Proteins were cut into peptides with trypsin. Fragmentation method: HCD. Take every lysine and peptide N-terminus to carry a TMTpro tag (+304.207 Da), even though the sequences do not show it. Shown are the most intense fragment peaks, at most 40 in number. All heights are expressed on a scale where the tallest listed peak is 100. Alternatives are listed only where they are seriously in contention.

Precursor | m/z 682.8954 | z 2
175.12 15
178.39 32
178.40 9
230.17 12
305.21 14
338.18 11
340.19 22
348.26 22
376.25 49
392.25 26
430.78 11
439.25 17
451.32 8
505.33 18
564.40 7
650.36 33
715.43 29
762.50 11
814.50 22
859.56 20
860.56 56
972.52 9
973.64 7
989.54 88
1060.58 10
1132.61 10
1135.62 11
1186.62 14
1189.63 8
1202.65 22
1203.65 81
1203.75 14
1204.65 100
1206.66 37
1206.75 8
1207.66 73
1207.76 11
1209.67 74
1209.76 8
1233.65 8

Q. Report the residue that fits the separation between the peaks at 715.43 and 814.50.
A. The gap amounts to 99.07; the matching residue is valine (V) at residue mass 99.07.

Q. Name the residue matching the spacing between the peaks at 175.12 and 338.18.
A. Between the peaks lies a gap of 163.06, matching tyrosine (Y), for which the residue mass is 163.06.

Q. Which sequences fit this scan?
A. {"APLEVVNYR": 0.99}

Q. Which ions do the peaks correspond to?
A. [(175.12, "y(1)"), (338.18, "y(2)"), (650.36, "y(5)"), (989.54, "y(8)"), (376.25, "b(1)"), (715.43, "b(4)"), (814.50, "b(5)"), (972.52, "y(8)-NH3"), (348.26, "a(1)"), (340.19, "int PLE"), (439.25, "int PLEV"), (305.21, "tag ion")]

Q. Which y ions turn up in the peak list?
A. y1, y2, y5 and y8.

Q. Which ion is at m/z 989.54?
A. The m/z 989.54 peak is y(8), meaning the last 8 residues (PLEVVNYR), charge 1+.